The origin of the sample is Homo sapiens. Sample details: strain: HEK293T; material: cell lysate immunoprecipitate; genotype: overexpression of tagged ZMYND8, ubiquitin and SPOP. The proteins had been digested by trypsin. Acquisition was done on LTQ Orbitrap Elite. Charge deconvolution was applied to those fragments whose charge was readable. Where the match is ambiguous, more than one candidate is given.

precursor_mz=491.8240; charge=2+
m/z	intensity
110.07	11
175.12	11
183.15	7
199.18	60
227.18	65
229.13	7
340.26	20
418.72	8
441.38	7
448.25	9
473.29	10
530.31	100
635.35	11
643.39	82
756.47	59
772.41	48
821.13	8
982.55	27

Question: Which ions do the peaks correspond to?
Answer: 530.31 is y6 | 643.39 is y7 | 227.18 is b2 | 199.18 is a2 | 756.47 is y8 | 340.26 is b3 | 175.12 is y1 | 473.29 is y5 | 229.13 is y2-NH3

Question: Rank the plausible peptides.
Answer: LLIIGGVAAR
Estimated confidence: 99%

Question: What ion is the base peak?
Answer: At m/z 530.31 the ion is y6, which denotes the last 6 residues (GGVAAR), charge 1+.